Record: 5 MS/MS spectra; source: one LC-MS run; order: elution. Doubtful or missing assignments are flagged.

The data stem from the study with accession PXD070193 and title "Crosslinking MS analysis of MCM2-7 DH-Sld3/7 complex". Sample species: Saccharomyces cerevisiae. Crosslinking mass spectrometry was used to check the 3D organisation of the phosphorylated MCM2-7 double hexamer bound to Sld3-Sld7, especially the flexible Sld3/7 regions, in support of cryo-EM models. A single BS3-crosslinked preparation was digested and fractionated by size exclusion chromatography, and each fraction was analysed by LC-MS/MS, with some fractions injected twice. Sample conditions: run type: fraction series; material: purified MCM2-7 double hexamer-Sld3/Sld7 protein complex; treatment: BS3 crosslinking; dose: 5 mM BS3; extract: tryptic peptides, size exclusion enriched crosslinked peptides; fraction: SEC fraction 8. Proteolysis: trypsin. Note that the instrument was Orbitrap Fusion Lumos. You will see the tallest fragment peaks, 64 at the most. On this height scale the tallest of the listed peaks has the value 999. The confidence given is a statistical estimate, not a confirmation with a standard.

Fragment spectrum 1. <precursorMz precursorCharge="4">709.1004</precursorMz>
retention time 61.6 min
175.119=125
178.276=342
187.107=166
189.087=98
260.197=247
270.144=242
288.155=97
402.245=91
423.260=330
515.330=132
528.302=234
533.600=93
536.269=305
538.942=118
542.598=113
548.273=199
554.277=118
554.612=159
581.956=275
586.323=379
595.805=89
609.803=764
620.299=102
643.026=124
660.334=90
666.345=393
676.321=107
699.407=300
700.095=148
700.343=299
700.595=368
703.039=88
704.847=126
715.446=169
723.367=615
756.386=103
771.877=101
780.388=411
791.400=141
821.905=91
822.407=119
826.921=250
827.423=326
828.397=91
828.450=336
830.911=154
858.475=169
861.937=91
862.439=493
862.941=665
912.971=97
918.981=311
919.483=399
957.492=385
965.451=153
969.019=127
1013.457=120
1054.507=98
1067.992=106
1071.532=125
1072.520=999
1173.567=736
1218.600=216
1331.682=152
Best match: K[+58.0055]ILDEREEFINNTTDEELYYIK - 75%
Interpreted peaks: 1072.520 y8, 609.803 b9++, 1173.567 y9, 723.367 b11++, 780.388 b12++, 666.345 b10++, 957.492 y7, 586.323 y4, 828.450 y6, 423.260 y3, 536.269 b8++, 699.407 y5, 260.197 y2, 528.302 b4, 1218.600 b9, 554.612 b13+++ 13C, 830.911 b13++, 1331.682 b10, 704.847 p-NH3++++, 1071.532 b8, 822.407 b13-H2O++ 13C, 554.277 b13+++, 1067.992 b17++, 771.877 b12-NH3++, 1054.507 b8-NH3, 821.905 b13-H2O++

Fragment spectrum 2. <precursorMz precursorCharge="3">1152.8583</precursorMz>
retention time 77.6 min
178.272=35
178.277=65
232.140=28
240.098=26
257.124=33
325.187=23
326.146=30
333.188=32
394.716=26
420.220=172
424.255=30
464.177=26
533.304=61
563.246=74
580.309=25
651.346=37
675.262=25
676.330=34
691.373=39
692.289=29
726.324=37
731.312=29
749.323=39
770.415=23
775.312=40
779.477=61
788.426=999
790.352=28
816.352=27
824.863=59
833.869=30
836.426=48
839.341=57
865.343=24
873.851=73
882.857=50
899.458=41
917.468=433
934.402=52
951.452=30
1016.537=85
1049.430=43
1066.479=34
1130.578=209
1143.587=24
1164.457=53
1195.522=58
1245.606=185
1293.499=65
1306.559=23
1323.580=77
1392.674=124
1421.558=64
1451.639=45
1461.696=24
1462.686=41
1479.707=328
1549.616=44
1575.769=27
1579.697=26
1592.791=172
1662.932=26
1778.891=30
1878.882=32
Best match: LPNVS[+79.9663]SAGQDDEQQQSVISFDNVEPGTISTGR via the M+1 peak - 75% / LPNVSS[+79.9663]AGQDDEQQQSVISFDNVEPGTISTGR via the M+1 peak - 20%
Same sequence; the site is what is uncertain.
Interpreted peaks, assuming the first: 788.426 y8, 917.468 y9, 1479.707 y14, 1130.578 y11, 1245.606 y12, 420.220 y4, 1592.791 y15, 1392.674 y13, 1016.537 y10, 1323.580 b13-H3PO4, 1293.499 b12, 1421.558 b13, 533.304 y5, 1195.522 b12-H3PO4, 1164.457 b11, 934.402 b9, 836.426 b9-H3PO4, 1451.639 b14-H3PO4, 1549.616 b14, 1049.430 b10, 899.458 y9-H2O, 1462.686 y14-NH3, 749.323 b7, 691.373 y7, 651.346 b7-H3PO4, 1066.479 b11-H3PO4, 257.124 internal QQ, 1878.882 b18-H3PO4, 333.188 y3, 424.255 b4, 951.452 b10-H3PO4, 1778.891 y17, 731.312 b7-H2O, 232.140 y2, 1575.769 y15-NH3, 1579.697 b15-H3PO4, 464.177 internal SFDN, 394.716 y8++, 580.309 b6-H3PO4, 1461.696 y14-H2O, 325.187 b3, 770.415 y8-H2O

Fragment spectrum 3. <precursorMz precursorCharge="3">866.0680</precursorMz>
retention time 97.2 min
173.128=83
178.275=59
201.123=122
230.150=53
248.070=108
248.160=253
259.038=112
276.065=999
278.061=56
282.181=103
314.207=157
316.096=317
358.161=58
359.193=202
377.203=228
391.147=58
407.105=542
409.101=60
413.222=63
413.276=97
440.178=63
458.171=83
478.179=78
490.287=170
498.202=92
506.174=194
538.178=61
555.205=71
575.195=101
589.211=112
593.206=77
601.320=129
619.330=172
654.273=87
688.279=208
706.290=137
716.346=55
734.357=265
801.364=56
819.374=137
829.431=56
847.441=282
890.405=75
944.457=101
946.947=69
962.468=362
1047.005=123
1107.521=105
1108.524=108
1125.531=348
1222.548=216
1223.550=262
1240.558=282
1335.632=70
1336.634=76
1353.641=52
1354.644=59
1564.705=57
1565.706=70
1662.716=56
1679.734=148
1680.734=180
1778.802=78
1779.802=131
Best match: unidentified

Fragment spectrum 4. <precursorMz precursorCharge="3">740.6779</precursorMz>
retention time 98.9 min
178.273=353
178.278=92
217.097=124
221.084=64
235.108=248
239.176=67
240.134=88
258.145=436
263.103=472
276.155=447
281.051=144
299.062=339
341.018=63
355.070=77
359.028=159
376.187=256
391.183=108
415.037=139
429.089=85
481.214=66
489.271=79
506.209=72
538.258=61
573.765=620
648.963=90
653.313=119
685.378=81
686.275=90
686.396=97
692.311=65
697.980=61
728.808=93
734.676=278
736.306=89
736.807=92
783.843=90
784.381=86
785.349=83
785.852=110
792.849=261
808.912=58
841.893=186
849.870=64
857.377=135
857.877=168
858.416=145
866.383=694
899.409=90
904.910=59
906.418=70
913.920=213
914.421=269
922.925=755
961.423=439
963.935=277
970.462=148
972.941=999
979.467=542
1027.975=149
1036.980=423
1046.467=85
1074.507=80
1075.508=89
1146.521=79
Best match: FDILFLMLDIPSRDDDEK and a calcium ion in place of two protons (+37.947 Da), position not fixed by the fragments - 90%
Interpreted peaks: 972.941 b16++, 922.925 y15++, 866.383 y14++, 979.467 y16++, 263.103 b2, 276.155 y2, 961.423 y8, 258.145 y2-H2O, 1036.980 y17++, 734.676 p-H2O+++, 963.935 b16-H2O++, 914.421 y15-H2O++ 13C, 792.849 y13++, 376.187 b3, 235.108 a2, 913.920 y15-H2O++, 857.877 y14-NH3++, 1027.975 y17-H2O++, 970.462 y16-H2O++, 857.377 y14-H2O++, 653.313 y16+++, 391.183 y3, 736.807 y12++ 13C, 783.843 y13-H2O++, 686.275 internal PSRDDD, 1075.508 y9 13C, 736.306 y12++, 1074.507 y9, 1146.521 b9, 489.271 b4, 506.209 y4, 906.418 b15-H2O++, 481.214 y8++

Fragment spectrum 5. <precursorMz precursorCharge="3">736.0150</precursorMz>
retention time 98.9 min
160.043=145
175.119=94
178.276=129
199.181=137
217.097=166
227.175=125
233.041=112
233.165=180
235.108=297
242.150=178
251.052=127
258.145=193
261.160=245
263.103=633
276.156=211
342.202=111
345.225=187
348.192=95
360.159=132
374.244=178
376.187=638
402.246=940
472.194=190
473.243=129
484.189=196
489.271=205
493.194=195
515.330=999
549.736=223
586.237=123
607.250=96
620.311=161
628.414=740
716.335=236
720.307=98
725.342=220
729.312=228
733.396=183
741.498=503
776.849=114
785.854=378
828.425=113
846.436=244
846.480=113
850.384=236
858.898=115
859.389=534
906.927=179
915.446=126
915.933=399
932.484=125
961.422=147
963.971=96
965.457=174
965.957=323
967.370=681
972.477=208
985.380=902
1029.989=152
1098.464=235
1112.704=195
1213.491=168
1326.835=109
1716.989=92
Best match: FDILFLMLDIPSRDDDEK with an aluminium ion in place of three protons (+23.958 Da) (unlocalised) - 90%
Interpreted peaks: 985.380 y8, 967.370 y8-H2O, 376.187 b3, 263.103 b2, 859.389 y14++, 915.933 y15++, 785.854 y13++, 235.108 a2, 261.160 internal LF, 850.384 y14-H2O++, 1098.464 y9, 729.312 y12++, 549.736 y9++, 276.156 y2, 972.477 y16++, 489.271 b4, 484.189 y8-H2O++, 493.194 y8++, 258.145 y2-H2O, 233.165 internal LF-CO, 906.927 y15-H2O++, 374.244 internal ILF, 1213.491 y10, 1029.989 y17++, 199.181 internal IL-CO, 360.159 internal MLD, 473.243 internal LMLD, 227.175 internal IL, 776.849 y13-H2O++, 342.202 internal DIL, 720.307 y12-H2O++, 607.250 y10++, 348.192 a3